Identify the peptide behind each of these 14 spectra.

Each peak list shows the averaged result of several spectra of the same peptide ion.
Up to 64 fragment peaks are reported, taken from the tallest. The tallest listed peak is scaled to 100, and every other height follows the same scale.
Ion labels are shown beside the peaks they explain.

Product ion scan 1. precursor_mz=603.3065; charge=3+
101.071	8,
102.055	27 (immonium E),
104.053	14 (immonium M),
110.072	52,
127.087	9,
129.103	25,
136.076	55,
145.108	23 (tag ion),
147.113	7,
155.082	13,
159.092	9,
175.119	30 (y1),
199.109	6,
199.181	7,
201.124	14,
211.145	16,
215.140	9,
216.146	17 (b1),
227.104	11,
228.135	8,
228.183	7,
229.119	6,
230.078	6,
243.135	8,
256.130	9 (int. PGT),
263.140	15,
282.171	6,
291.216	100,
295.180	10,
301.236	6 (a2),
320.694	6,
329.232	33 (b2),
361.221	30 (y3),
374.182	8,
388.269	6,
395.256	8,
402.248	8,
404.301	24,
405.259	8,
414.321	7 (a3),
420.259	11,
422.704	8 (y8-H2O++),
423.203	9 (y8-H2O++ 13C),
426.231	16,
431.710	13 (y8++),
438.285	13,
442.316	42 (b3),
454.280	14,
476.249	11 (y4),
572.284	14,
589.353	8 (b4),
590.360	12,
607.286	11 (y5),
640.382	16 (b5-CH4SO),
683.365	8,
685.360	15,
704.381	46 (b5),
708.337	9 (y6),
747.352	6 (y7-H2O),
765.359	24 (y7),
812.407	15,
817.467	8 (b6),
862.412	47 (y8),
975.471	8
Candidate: [+144.1021]-AILM[+15.9949]DLEPGTMDSVR 99%
Intensity explained: 43% | Organism: Plasmodium falciparum | Order not fixed by the main ion series: S13-V14

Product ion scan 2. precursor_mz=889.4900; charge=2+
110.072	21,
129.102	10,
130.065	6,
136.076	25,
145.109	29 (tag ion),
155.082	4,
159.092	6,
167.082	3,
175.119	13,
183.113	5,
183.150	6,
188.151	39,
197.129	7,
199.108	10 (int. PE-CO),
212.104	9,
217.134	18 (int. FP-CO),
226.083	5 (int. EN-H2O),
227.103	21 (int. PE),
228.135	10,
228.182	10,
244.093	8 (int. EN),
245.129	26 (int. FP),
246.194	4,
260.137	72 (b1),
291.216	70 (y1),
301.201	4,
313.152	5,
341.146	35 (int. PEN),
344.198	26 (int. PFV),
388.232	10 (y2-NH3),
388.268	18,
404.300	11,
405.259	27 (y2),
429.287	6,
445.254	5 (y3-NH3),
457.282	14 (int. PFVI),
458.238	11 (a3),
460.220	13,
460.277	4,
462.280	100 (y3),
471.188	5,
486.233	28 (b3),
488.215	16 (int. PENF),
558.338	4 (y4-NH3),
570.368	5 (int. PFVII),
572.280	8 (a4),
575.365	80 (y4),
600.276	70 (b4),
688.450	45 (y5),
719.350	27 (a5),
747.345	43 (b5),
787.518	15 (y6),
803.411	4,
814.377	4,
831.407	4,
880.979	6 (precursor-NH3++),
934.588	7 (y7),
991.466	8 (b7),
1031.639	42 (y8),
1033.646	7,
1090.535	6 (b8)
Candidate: [+144.1021]-DPENFPFVIIGNK[+144.1021] 99%
Intensity explained: 77% | Order not fixed by the main ion series: P2-E3

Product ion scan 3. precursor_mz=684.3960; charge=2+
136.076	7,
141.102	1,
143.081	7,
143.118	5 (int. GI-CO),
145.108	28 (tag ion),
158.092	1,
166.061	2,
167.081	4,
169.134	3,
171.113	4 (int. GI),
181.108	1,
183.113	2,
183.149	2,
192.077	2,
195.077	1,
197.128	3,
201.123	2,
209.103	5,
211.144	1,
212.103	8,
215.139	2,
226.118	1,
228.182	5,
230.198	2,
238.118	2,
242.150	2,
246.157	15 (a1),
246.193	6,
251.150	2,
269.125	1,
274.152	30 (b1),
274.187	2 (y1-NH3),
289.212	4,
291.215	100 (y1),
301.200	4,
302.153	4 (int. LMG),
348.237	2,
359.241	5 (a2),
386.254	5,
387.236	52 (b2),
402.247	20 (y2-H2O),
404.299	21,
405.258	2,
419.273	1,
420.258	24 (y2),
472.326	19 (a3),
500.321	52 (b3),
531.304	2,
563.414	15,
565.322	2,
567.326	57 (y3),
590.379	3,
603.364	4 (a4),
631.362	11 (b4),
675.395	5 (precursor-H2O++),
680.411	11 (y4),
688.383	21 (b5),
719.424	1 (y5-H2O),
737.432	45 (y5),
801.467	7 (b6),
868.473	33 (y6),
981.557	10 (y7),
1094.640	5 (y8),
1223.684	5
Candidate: [+144.1021]-ELLMGIFEK[+144.1021] 99%
Intensity explained: 80% | Order not fixed by the main ion series: none

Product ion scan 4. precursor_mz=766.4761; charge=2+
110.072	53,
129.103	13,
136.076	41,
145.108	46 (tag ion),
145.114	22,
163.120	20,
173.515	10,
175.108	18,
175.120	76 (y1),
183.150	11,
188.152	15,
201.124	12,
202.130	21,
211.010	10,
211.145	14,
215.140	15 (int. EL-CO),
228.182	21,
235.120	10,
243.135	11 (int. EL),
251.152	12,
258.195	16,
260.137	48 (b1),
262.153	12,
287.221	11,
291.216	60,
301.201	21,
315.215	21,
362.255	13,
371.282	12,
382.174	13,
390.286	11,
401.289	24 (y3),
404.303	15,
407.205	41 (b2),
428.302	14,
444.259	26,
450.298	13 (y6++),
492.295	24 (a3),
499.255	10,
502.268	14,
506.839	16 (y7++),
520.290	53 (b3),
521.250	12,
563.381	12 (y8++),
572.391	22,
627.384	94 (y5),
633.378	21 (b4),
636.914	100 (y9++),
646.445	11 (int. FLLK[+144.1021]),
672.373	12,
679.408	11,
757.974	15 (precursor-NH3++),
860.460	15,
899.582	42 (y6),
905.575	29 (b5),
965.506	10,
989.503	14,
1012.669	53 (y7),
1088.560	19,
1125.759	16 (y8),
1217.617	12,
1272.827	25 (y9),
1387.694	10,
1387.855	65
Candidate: [+144.1021]-DFLLK[+144.1021]PELLR 99%
Intensity explained: 50% | Order not fixed by the main ion series: P6-E7

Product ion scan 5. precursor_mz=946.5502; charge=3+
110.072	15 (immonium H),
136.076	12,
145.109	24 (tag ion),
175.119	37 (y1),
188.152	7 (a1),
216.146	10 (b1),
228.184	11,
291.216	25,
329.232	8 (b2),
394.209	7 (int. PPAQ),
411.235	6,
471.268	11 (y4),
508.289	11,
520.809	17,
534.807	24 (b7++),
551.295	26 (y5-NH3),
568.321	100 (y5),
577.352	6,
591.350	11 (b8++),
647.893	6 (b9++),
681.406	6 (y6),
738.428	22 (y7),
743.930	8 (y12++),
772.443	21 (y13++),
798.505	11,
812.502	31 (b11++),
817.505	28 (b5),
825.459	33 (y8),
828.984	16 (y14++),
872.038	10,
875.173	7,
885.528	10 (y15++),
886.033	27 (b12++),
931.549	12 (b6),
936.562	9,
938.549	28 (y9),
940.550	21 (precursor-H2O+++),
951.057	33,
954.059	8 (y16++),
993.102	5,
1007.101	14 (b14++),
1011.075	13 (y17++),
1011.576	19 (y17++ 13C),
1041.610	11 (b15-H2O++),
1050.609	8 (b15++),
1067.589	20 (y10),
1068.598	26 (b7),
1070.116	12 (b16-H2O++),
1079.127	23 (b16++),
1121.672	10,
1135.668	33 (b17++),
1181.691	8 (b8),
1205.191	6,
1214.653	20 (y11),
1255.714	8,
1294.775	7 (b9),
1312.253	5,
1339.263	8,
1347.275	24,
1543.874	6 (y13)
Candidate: [+144.1021]-ALTK[+144.1021]DNHLLGK[+144.1021]FELSGIPPAQR 99%
Intensity explained: 78% | Order not fixed by the main ion series: T3-D5, P19-Q21

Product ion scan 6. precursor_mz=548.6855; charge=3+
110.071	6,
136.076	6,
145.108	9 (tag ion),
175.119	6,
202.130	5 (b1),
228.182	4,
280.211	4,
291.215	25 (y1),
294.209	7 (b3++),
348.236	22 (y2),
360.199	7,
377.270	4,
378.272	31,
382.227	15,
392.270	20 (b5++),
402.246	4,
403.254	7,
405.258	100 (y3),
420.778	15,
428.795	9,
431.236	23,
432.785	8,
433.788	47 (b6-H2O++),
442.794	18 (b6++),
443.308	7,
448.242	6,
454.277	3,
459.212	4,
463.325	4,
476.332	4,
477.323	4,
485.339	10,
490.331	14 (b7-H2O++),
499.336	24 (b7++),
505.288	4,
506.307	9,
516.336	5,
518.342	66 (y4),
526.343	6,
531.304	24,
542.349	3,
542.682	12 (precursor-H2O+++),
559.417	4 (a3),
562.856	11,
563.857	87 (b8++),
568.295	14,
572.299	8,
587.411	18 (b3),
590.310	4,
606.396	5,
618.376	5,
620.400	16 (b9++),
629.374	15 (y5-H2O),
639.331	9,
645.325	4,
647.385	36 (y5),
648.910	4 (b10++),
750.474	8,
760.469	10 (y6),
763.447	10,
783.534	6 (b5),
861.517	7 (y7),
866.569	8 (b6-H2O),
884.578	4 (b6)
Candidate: [+144.1021]-GIK[+144.1021]PVTLELGGK[+144.1021] 99%
Intensity explained: 65% | Order not fixed by the main ion series: I2-K3, P4-V5

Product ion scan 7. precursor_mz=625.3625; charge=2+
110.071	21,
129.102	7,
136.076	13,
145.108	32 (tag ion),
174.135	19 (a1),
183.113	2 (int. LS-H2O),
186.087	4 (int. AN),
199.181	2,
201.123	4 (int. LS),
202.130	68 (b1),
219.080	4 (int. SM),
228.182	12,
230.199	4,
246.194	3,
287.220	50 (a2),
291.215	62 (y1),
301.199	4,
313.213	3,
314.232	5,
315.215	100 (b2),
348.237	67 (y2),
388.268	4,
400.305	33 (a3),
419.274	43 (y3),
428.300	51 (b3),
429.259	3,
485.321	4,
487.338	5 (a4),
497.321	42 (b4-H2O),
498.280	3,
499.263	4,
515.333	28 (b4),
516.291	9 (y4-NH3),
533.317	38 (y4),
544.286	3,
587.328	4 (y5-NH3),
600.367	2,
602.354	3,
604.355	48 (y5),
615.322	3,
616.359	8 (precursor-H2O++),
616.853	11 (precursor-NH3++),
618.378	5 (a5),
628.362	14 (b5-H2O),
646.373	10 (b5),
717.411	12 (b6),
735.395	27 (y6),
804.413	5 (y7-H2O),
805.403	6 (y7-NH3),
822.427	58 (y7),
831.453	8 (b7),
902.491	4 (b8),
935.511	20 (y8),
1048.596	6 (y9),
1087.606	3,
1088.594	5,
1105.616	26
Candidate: [+144.1021]-GLLSMANAGK[+144.1021] 99%
Intensity explained: 87% | Order not fixed by the main ion series: none

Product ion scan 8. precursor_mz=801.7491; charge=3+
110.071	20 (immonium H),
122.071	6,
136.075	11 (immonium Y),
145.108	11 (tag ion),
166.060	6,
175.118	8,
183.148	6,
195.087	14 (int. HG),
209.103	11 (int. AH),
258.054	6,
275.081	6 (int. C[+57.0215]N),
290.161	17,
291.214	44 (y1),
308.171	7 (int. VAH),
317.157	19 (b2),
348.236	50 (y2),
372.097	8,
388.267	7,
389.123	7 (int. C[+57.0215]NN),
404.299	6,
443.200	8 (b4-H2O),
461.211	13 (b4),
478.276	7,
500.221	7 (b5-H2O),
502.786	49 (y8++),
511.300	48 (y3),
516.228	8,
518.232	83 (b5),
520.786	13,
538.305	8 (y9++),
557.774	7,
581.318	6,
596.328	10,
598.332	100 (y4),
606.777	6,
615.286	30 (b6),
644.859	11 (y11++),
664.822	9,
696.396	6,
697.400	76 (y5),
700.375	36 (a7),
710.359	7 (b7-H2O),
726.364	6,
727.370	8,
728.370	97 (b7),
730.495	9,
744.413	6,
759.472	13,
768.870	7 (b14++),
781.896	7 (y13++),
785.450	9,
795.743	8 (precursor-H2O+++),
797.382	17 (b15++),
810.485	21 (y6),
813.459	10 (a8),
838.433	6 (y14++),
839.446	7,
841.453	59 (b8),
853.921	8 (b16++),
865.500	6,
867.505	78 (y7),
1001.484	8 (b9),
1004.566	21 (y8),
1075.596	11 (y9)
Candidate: [+144.1021]-GDSGGPLLC[+57.0215]NNVAHGIVSYGK[+144.1021] 99%
Intensity explained: 83% | Order not fixed by the main ion series: G1-D2, S3-G4, N11-V12

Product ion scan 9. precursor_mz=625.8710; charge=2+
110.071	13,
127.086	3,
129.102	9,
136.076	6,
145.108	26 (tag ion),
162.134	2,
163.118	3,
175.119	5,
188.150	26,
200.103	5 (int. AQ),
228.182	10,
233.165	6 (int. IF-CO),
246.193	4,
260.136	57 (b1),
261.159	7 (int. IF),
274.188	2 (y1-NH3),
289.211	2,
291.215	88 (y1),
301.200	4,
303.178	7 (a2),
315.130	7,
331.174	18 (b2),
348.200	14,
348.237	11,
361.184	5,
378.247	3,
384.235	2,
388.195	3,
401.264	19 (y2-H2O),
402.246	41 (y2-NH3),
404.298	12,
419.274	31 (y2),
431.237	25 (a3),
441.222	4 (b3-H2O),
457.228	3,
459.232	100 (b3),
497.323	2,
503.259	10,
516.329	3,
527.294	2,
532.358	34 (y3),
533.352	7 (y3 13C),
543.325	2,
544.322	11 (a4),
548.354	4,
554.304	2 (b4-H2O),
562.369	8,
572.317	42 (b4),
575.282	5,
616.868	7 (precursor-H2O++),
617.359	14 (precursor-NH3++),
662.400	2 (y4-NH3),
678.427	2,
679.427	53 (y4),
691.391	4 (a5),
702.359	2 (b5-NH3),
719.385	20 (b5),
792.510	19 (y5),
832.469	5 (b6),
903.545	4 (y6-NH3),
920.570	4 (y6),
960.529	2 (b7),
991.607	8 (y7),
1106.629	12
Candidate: [+144.1021]-DAQIFIQK[+144.1021] 99%
Intensity explained: 77% | Order not fixed by the main ion series: none

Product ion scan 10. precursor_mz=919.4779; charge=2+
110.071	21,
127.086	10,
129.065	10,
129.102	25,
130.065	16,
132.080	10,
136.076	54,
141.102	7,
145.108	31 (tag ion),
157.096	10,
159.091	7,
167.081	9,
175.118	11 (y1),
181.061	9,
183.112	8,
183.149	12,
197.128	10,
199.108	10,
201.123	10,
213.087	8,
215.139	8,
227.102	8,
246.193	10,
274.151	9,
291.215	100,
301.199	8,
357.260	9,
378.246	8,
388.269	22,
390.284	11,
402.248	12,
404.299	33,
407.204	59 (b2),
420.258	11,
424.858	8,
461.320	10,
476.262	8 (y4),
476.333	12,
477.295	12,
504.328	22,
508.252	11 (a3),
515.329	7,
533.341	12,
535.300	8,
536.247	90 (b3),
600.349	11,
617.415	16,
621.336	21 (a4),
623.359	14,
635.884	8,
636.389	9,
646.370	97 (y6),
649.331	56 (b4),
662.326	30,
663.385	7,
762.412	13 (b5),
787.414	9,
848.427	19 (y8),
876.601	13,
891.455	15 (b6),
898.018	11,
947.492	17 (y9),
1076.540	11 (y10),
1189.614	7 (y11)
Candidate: [+144.1021]-FDEILEVSDGIMVAR 99%
Intensity explained: 40% | Order not fixed by the main ion series: F1-D2, S8-D9, G10-I11, M12-A14

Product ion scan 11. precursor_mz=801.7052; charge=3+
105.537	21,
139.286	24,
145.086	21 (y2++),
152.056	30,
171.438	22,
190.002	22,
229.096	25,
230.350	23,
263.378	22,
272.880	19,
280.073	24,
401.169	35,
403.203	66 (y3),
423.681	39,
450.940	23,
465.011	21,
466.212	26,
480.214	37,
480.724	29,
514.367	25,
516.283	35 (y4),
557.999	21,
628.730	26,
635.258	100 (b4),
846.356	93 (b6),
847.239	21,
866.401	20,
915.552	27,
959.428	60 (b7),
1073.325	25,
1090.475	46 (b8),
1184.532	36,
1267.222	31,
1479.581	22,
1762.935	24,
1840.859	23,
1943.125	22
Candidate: [+144.1021]-DNM[+15.9949]NPNIMLNNNNNNINNR 90%
Intensity explained: 36% | Order not fixed by the main ion series: D1-N4, P5-N6, L9-N15, N18-R19

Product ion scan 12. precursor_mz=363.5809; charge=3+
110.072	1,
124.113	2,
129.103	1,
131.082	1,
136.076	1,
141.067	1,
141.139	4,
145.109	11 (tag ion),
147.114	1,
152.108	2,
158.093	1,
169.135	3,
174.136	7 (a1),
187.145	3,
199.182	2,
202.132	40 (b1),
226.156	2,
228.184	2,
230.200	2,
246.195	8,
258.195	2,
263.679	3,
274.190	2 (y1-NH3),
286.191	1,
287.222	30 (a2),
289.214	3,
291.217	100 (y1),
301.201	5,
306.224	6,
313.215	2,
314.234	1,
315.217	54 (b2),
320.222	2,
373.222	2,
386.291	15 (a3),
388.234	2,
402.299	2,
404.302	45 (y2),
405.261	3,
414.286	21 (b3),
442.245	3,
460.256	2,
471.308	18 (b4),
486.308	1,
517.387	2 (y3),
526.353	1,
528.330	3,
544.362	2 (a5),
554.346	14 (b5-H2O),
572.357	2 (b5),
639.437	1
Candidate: [+144.1021]-GLVGTIIK[+144.1021] 99%
Intensity explained: 81% | Order not fixed by the main ion series: none

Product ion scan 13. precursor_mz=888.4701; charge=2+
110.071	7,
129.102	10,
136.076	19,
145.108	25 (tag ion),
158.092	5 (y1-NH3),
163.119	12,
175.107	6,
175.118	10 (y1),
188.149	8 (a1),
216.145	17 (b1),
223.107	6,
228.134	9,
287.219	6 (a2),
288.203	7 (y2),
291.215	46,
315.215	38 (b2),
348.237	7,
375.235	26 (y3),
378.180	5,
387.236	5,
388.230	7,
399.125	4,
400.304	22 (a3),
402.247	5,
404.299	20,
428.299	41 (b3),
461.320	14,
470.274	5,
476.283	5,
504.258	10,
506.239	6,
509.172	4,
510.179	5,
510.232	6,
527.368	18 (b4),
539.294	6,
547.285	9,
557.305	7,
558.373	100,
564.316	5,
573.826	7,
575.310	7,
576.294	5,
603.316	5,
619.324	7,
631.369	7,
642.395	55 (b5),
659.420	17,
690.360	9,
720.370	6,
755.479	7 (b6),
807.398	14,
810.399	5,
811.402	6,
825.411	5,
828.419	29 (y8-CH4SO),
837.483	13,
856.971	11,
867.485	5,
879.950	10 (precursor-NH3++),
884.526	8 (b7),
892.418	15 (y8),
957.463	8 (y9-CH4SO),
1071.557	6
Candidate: [+144.1021]-AVLVDLEPGTM[+15.9949]DSIR 99%
Intensity explained: 42% | Order not fixed by the main ion series: P8-D12

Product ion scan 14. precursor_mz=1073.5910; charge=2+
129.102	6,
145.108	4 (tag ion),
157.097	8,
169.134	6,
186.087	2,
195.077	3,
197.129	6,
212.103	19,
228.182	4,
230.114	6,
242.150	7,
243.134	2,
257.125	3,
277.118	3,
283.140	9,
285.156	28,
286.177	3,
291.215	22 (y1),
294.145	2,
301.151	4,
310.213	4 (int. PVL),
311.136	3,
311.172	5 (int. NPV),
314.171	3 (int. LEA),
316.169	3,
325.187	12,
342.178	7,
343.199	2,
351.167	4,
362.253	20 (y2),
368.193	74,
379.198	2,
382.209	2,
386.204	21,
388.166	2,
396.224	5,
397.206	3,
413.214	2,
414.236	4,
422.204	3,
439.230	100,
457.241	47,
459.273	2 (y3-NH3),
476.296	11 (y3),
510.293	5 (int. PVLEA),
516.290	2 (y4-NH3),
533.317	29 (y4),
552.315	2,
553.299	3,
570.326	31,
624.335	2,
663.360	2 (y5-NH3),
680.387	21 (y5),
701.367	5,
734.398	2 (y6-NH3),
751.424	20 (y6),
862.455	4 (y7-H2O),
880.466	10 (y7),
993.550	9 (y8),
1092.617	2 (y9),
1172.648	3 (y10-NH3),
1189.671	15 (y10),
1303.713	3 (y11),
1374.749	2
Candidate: [+144.1021]-EQLLQSNPVLEAFGNAK[+144.1021] 99%
Intensity explained: 30% | Order not fixed by the main ion series: E1-S6

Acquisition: Organism: Plasmodium falciparum. Fragmentation type: HCD.